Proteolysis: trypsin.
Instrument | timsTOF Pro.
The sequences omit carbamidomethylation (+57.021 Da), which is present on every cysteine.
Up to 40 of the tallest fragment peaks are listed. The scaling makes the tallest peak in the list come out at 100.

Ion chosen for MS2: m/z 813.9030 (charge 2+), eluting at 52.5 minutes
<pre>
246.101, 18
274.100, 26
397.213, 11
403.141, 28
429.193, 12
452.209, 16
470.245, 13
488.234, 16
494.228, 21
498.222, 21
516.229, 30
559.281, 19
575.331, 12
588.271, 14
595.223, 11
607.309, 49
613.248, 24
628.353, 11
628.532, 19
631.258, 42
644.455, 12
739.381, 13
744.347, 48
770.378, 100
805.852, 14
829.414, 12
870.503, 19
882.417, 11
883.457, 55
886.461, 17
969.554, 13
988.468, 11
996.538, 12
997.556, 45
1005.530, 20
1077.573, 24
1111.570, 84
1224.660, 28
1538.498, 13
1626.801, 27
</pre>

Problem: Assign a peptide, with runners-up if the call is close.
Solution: SGEEIDLLYLMDTK
Conf.: 99%
Could also be: none close

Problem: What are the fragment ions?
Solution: b3 (274.100), b4 (403.141), a5 (488.234), y4 (494.228), b5-18 (498.222), b5 (516.229), y5 (607.309), b6-18 (613.248), b6 (631.258), b7 (744.347), y6 (770.378), y7 (883.457), y8 (996.538), y9 (1111.570), y10 (1224.660), precursor (1626.801)